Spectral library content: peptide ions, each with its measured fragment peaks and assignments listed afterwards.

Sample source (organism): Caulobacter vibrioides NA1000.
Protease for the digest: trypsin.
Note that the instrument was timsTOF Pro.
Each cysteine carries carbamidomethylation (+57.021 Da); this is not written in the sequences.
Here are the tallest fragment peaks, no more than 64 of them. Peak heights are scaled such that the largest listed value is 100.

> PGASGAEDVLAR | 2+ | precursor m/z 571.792
<peaks>
226.1139 1.18;
226.1203 1.12 b3;
285.1536 1.84 a4;
313.1472 1.15 b4;
352.1626 2.69 b5-H2O;
359.2396 1.10 y3;
370.1750 1.39 b5;
441.2093 1.79 b6;
458.3052 5.61 y4;
496.6213 1.96;
562.7866 5.80 precursor-H2O^2;
685.2803 2.34 b8;
702.3771 7.99 y6;
773.4155 6.90 y7;
830.4388 10.16 y8;
899.4560 1.94 y9-H2O;
917.4696 11.90 y9;
988.5028 7.12 y10;
1044.5071 1.14;
1045.5284 13.98 y11;
1124.5662 10.47;
1142.5784 100.00 precursor
</peaks>
Conf.: 99%

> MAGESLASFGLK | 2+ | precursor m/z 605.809
<peaks>
203.0841 3.56 b2;
213.0877 8.94;
258.1072 8.51 internal-AGE;
260.1053 12.32 b3;
274.1031 4.21 internal-GES;
284.1216 37.77;
311.1700 3.57;
317.2168 11.02 y3;
327.1302 5.28;
333.1377 3.16;
341.1798 3.91;
345.1378 4.53 internal-AGES;
361.1532 6.79 a4;
389.1490 12.79 b4;
389.2521 8.14;
403.1978 5.25;
429.2200 3.67;
440.2177 4.15;
457.2186 4.98;
464.2862 16.87 y4;
476.1839 4.43 b5;
476.2524 4.55;
488.2132 5.93;
495.7694 5.39 y10-H2O^2;
499.2544 4.04;
516.3178 5.01;
518.2917 8.78;
529.2537 3.98;
543.2346 4.08;
545.2800 6.95;
551.3192 38.79 y5;
560.2686 8.29;
588.2800 4.19;
615.3805 6.47;
622.3561 60.01 y6;
665.3619 7.15;
714.4449 4.62;
722.3806 19.98;
735.4385 35.67 y7;
779.4035 100.00;
784.4677 6.34;
822.4473 3.79;
822.4727 74.37 y8;
843.5009 3.72;
897.5580 3.58;
914.5316 3.97;
915.3804 4.76;
926.4736 38.60;
928.4633 4.82;
951.5117 15.04 y9;
971.5403 4.89;
972.5201 3.87;
990.5285 7.44 y10-H2O;
997.5123 20.19;
1008.5351 97.22 y10;
1061.5813 4.17;
1079.5625 3.58;
1079.5739 53.76 y11;
1089.5562 12.32;
1094.5577 17.18;
1112.6055 3.53;
1162.6052 4.28;
1192.5923 12.82;
1209.5995 21.19
</peaks>
Conf.: 99%